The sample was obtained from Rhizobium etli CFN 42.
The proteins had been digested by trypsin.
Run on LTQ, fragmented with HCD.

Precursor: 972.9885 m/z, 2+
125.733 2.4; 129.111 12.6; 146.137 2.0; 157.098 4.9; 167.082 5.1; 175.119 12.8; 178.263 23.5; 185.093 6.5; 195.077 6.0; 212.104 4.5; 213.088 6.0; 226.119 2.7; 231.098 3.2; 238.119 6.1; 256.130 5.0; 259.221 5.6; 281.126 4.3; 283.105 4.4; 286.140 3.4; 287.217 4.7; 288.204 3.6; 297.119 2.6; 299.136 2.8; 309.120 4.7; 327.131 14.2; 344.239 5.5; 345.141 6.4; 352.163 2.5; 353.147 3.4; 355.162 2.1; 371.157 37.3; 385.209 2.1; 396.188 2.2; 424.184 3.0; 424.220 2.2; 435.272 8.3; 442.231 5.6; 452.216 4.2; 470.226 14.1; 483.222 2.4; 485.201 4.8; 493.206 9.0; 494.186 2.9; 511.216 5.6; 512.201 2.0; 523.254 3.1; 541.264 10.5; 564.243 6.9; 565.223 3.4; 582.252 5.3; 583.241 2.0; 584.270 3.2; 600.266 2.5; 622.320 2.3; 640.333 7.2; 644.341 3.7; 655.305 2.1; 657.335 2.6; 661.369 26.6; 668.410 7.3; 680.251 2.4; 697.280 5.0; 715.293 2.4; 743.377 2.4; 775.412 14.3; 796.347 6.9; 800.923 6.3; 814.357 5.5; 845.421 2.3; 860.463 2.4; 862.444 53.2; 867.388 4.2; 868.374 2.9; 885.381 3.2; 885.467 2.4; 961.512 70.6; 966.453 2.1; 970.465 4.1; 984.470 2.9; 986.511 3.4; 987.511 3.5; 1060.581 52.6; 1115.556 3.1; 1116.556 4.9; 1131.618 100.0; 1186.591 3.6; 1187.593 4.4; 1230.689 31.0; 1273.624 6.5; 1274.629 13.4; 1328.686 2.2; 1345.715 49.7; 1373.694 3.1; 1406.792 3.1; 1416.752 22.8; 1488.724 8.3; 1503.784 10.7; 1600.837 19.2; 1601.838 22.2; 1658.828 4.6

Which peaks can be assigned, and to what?
175.119 (y1 +R), 288.204 (y2 +L), 435.272 (y3 +F), 661.369 (y5 +PE), 775.412 (y6 +N), 862.444 (y7 +S), 961.512 (y8 +V), 1060.581 (y9 +V), 1131.618 (y10 +A), 1230.689 (y11 +V), 1345.715 (y12 +D), 1416.752 (y13 +A), 1503.784 (y14 +S), 1600.837 (y15 +P), 800.923 (y15++), 231.098 (b2 +ET), 345.141 (b3 +N), 600.266 (b6 +PSA), 715.293 (b7 +D), 814.357 (b8 +V), 984.470 (b10 +AV), 644.341 (y5-NH3), 845.421 (y7-NH3), 1328.686 (y12-NH3), 213.088 (b2-H2O), 327.131 (b3-H2O), 424.184 (b4-H2O), 511.216 (b5-H2O), 512.201 (b5-NH3), 582.252 (b6-H2O), 583.241 (b6-NH3), 697.280 (b7-H2O), 796.347 (b8-H2O), 867.388 (b9-H2O), 868.374 (b9-NH3), 966.453 (b10-H2O), 157.098 (int(PS-CO)), 167.082 (int(PS-H2O)), 185.093 (int(PS)), 212.104 (int(NP)), 238.119 (int(PSA-H2O)), 256.130 (int(PSA)), 281.126 (int(NPS-H2O)), 286.140 (int(ADV)), 299.136 (int(NPS)), 371.157 (int(PSAD)), 385.209 (int(DVAV)), 470.226 (int(PSADV)), 541.264 (int(PSADVA)), 1601.838 (y15 M+1)

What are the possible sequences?
ETNPSADVAVVSNPEFLR (prob. 0.99)

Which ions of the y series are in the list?
y1, y2, y3, y5, y6, y7, y8, y9, y10, y11, y12, y13, y14 and y15.

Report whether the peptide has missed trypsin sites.
Zero missed sites.